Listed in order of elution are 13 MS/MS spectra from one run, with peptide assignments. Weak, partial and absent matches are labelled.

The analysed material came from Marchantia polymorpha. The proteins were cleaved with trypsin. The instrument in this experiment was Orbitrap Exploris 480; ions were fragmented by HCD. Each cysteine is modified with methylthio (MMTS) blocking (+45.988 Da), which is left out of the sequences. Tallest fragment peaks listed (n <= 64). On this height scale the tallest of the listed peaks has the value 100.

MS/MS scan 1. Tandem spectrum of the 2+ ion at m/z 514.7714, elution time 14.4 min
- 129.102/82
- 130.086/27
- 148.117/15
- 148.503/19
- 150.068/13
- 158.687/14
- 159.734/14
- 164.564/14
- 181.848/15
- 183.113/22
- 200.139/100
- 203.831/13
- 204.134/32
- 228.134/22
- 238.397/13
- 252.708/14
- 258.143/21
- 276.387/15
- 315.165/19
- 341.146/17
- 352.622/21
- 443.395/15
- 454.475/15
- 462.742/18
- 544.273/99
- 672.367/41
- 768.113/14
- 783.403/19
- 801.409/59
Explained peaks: 129.102 = y1-H2O, 130.086 = y1-NH3, 200.139 = a2, 204.134 = y2, 228.134 = b2, 258.143 = EK internal, 315.165 = y3-H2O, 341.146 = PNE internal, 544.273 = y5, 672.367 = y6, 783.403 = y7-H2O, 801.409 = y7
Top candidate: NLEKPNEGK (confidence 90%)
Mods: none
Mass error: -1.5 ppm
Cleavages seen: 4 of 8
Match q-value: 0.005
Order not fixed by the main ion series: N1-L2, P5-E7, G8-K9

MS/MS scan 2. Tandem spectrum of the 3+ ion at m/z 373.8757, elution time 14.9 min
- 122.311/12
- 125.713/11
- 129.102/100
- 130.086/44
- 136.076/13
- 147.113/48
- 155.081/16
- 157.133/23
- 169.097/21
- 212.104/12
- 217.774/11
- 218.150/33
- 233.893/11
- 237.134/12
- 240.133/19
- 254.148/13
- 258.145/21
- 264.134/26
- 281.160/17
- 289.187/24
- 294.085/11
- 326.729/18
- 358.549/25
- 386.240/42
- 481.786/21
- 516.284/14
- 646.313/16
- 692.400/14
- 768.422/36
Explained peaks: no assignments
Top candidate: unassigned

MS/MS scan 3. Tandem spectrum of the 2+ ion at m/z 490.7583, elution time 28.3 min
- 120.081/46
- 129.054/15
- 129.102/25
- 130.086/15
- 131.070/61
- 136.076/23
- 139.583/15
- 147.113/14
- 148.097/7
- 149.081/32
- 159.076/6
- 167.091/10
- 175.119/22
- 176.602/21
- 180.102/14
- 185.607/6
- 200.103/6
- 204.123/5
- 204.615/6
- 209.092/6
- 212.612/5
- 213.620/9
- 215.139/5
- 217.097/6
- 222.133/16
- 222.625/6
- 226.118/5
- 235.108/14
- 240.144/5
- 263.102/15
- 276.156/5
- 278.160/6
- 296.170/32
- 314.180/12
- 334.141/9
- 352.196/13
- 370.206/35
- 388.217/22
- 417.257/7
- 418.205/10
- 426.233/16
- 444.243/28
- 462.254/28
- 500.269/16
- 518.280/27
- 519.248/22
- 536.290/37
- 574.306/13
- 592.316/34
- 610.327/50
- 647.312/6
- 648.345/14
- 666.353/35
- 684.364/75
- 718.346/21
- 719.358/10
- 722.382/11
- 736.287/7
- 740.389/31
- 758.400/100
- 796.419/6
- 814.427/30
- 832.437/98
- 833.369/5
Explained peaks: no assignments
Top candidate: unknown

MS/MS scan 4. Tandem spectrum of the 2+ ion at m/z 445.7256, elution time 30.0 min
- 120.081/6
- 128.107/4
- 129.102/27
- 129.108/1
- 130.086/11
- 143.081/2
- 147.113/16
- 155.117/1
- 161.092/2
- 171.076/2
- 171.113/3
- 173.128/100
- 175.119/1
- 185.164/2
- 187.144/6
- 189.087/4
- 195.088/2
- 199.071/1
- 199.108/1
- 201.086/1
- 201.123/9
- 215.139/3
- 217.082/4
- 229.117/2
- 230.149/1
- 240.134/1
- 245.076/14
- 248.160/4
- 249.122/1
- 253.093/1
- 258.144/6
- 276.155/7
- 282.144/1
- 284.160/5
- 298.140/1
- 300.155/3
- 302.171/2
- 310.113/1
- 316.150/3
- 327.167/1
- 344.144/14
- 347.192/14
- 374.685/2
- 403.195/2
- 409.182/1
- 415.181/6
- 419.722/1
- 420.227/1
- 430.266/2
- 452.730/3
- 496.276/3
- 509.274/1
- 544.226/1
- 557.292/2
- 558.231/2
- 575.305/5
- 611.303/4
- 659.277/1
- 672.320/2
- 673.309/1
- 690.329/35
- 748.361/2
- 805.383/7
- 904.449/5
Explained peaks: 129.102 = y1-H2O, 130.086 = y1-NH3, 147.113 = y1, 171.113 = VA internal, 173.128 = a2, 201.086 = AE internal, 201.123 = b2, 217.082 = DE-CO internal, 229.117 = ID internal, 245.076 = DE internal, 258.144 = y2-H2O, 276.155 = y2, 282.144 = EVA-H2O internal, 298.140 = b3-H2O, 300.155 = EVA internal, 316.150 = b3, 344.144 = DEV internal, 347.192 = y3, 415.181 = DEVA internal, 557.292 = y5-H2O, 575.305 = y5, 672.320 = y6-H2O, 673.309 = y6-NH3, 690.329 = y6
Top candidate: SIDEVAEK (confidence 85%)
Mods: none
Mass error: -3.0 ppm
Cleavages seen: 5 of 7
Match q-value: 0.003
Order not fixed by the main ion series: S1-I2, E4-V5

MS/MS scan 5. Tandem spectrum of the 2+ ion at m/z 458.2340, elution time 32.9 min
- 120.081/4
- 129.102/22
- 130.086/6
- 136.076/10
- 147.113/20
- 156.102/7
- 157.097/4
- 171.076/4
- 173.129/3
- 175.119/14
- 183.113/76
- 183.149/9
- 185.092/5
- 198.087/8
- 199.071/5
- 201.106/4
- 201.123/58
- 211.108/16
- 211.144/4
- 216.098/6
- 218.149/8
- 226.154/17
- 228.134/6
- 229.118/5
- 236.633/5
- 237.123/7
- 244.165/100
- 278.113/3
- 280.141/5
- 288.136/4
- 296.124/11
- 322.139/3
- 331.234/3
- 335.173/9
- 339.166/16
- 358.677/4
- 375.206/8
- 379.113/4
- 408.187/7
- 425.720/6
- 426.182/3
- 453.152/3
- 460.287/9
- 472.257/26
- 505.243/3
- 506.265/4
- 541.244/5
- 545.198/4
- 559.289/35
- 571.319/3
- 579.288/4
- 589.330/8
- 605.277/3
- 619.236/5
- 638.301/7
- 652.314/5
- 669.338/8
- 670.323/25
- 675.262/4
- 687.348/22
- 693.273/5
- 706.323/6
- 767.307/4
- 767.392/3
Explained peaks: 129.102 = y1-H2O, 130.086 = y1-NH3, 147.113 = y1, 157.097 = SP-CO internal, 185.092 = SP internal, 198.087 = QS-H2O internal, 201.123 = a2, 211.108 = b2-H2O, 216.098 = QS internal, 226.154 = y2-H2O, 228.134 = VQ internal, 229.118 = b2, 236.633 = y4++, 244.165 = y2, 335.173 = y6-H2O++, 339.166 = b3-H2O, 375.206 = y3, 472.257 = y4, 559.289 = y5, 669.338 = y6-H2O, 670.323 = y6-NH3, 687.348 = y6
Top candidate: EVQSPMPK (confidence 98%)
Mods: none
Mass error: +0.3 ppm
Cleavages seen: 6 of 7
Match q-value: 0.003
From protein: AIG1-type G domain-containing protein (AXG93_3296s1110, A0A176WM66)
Order not fixed by the main ion series: E1-V2

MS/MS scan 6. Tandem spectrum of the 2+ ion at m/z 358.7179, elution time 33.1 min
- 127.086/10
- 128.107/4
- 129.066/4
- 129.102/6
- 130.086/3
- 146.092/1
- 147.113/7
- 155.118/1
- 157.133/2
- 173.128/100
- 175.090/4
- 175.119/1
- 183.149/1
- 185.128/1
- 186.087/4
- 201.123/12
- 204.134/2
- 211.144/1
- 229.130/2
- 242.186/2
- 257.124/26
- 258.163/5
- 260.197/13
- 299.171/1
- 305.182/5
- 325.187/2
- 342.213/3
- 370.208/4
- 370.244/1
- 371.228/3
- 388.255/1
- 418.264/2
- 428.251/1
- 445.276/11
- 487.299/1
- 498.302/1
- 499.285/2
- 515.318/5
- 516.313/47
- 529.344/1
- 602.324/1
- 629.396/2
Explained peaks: 129.066 = AG internal, 129.102 = y1-H2O, 130.086 = y1-NH3, 147.113 = y1, 157.133 = LA-CO internal, 173.128 = a2, 185.128 = LA internal, 186.087 = GQ internal, 201.123 = b2, 242.186 = y2-H2O, 257.124 = AGQ internal, 260.197 = y2, 299.171 = GQL internal, 370.208 = LAGQ internal, 370.244 = y3-H2O, 371.228 = y3-NH3, 388.255 = y3, 428.251 = y4-NH3, 445.276 = y4, 499.285 = y5-NH3, 516.313 = y5, 629.396 = y6
Top candidate: SLAGQLK (confidence 98%)
Mods: none
Mass error: -2.2 ppm
Cleavages seen: 6 of 6
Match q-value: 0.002
Order not fixed by the main ion series: none

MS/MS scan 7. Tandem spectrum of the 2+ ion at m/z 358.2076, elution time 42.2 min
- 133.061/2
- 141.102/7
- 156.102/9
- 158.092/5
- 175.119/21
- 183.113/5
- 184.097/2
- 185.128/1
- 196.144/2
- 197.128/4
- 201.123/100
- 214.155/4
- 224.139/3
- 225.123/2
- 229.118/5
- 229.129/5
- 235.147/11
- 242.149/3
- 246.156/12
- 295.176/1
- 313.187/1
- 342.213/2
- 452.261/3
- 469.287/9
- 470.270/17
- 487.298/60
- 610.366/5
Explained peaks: no assignments
Top candidate: unidentified

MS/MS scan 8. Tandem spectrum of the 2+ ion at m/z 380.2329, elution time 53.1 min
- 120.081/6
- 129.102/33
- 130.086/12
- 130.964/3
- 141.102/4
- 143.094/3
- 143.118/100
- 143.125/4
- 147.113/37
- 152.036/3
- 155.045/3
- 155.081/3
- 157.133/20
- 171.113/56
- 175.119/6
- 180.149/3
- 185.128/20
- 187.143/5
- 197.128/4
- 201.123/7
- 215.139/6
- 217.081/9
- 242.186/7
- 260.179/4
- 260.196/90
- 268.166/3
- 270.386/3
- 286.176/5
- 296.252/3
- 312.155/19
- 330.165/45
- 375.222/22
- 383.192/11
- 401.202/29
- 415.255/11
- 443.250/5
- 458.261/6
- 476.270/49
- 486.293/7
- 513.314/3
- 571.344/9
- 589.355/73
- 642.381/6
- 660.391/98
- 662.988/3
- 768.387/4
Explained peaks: 129.102 = y1-H2O, 130.086 = y1-NH3, 143.118 = a2, 147.113 = y1, 157.133 = AL-CO internal, 171.113 = b2, 185.128 = AL internal, 187.143 = LT-CO internal, 197.128 = LT-H2O internal, 215.139 = LT internal, 217.081 = TD internal, 242.186 = y2-H2O, 260.196 = y2, 286.176 = y5-H2O++, 312.155 = LTD-H2O internal, 330.165 = LTD internal, 375.222 = y3, 401.202 = ALTD internal, 443.250 = LTDL internal, 458.261 = y4-H2O, 476.270 = y4, 571.344 = y5-H2O, 589.355 = y5, 642.381 = y6-H2O, 660.391 = y6
Top candidate: VALTDLK (confidence 98%)
Mods: none
Mass error: -3.4 ppm
Cleavages seen: 6 of 6
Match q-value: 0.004
From protein: Small-subunit processome Utp12 domain-containing protein (AXG93_773s1370, A0A176W9Y4)
Order not fixed by the main ion series: none

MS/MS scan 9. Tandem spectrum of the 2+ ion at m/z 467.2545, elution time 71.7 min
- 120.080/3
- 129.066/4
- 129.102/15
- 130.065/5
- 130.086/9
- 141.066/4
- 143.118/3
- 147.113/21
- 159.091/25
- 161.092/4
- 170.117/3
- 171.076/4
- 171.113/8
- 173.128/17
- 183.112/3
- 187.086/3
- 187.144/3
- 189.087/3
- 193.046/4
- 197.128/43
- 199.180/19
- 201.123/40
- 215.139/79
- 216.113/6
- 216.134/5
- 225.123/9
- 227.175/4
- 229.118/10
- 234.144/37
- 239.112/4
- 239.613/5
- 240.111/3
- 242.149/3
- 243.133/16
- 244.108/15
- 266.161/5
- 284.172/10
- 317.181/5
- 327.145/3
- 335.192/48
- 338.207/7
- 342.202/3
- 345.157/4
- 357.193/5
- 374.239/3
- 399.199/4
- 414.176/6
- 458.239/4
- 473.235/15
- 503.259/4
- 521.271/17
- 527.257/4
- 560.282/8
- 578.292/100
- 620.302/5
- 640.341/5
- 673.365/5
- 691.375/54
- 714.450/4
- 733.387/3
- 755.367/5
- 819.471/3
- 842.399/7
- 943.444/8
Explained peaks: 129.102 = y1-H2O, 130.086 = y1-NH3, 143.118 = LG-CO internal, 147.113 = y1, 159.091 = imm(W), 161.092 = TS-CO internal, 171.076 = TS-H2O internal, 171.113 = LG internal, 189.087 = TS internal, 215.139 = a2, 216.113 = GW-CO internal, 216.134 = y2-H2O, 225.123 = b2-H2O, 234.144 = y2, 243.133 = b2, 244.108 = GW internal, 317.181 = y3-H2O, 327.145 = GWT-H2O internal, 335.192 = y3, 338.207 = b3-H2O, 345.157 = GWT internal, 357.193 = LGW internal, 458.239 = LGWT internal, 503.259 = y4-H2O, 521.271 = y4, 560.282 = y5-H2O, 578.292 = y5, 673.365 = y6-H2O, 691.375 = y6
Top candidate: ELLGWTSK (confidence 98%)
Mods: none
Mass error: -2.4 ppm
Cleavages seen: 6 of 7
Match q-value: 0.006
Order not fixed by the main ion series: E1-L2
Apparently also in the isolation window: LLDLTSDLQDHK (3+), giving 227.175 = b2, 284.172 = y2, 342.202 = b3, 399.199 = y3, 527.257 = y4, 640.341 = y5, 755.367 = y6, 842.399 = y7, 943.444 = y8

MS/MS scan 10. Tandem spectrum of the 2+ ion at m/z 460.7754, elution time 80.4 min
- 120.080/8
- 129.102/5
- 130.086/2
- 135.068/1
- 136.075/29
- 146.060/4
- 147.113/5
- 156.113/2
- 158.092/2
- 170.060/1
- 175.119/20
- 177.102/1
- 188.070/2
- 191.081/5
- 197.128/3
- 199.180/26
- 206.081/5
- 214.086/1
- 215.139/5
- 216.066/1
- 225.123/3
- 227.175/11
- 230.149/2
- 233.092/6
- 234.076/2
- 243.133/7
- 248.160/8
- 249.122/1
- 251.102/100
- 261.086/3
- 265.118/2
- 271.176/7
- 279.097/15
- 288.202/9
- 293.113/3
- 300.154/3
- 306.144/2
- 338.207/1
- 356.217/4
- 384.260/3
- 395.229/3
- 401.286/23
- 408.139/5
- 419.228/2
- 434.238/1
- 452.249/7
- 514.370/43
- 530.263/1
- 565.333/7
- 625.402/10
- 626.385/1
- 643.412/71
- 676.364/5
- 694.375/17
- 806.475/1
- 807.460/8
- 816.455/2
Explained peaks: 120.080 = imm(F), 129.102 = y1-H2O, 130.086 = y1-NH3, 147.113 = y1, 199.180 = a2, 227.175 = b2, 230.149 = y2-H2O, 248.160 = y2, 300.154 = ELG internal, 306.144 = GFT internal, 338.207 = b3-H2O, 356.217 = b3, 395.229 = y3, 419.228 = LGFT internal, 434.238 = y4-H2O, 452.249 = y4, 565.333 = y5, 676.364 = y6-H2O, 694.375 = y6, 807.460 = y7
Top candidate: LLELGFTK (confidence 99%)
Mods: none
Mass error: -1.8 ppm
Cleavages seen: 7 of 7
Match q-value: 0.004
Order not fixed by the main ion series: none
Apparently also in the isolation window: DYEIIIR (2+), giving 175.119 = y1, 279.097 = b2, 288.202 = y2, 401.286 = y3, 408.139 = b3, 514.370 = y4, 643.412 = y5, 806.475 = y6

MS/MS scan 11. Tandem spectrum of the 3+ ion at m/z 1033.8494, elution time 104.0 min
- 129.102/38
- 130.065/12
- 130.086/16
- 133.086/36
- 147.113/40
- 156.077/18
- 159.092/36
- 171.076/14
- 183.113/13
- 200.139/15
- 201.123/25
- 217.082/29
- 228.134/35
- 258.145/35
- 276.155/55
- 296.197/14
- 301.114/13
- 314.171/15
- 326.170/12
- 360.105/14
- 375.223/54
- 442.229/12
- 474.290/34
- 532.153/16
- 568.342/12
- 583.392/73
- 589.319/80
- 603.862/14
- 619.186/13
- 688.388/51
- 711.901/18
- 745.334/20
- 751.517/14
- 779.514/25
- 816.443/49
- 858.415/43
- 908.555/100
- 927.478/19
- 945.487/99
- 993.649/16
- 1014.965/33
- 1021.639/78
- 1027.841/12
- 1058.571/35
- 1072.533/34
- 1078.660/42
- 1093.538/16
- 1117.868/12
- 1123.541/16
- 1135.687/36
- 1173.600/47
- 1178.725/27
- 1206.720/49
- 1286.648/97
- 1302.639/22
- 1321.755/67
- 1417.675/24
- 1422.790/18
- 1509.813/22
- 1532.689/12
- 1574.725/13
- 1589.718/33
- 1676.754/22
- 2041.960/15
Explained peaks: no assignments
Top candidate: unassigned

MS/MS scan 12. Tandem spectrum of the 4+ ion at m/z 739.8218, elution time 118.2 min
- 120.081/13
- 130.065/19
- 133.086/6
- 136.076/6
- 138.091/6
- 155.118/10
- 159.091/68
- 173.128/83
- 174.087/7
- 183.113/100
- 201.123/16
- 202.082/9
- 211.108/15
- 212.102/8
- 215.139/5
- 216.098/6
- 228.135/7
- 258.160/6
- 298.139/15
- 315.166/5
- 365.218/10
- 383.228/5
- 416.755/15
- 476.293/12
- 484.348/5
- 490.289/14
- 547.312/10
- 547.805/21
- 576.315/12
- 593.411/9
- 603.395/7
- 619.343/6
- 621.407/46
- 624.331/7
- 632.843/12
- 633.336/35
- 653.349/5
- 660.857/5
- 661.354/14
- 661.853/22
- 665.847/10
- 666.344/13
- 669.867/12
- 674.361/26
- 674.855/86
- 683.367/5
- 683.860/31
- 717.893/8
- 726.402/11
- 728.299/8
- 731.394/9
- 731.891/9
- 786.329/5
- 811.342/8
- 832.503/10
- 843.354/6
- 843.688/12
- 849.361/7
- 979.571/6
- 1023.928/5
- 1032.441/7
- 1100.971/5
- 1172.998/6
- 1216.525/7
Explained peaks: no assignments
Top candidate: no peptide assigned

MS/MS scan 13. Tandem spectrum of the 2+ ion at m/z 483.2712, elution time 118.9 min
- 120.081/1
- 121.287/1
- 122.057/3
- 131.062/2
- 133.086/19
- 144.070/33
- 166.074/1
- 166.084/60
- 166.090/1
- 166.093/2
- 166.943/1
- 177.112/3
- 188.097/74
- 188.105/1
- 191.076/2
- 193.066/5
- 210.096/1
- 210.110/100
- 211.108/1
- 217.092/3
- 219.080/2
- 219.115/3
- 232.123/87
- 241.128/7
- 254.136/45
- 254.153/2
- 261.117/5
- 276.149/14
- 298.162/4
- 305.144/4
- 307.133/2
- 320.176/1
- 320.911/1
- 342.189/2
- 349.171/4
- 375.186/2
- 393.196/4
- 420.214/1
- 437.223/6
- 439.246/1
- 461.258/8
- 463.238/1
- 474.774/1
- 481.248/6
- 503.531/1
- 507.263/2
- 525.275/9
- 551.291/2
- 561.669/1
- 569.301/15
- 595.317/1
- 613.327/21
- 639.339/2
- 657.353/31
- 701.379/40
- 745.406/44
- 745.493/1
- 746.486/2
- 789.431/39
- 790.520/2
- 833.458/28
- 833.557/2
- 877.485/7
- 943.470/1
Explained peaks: no assignments
Top candidate: unknown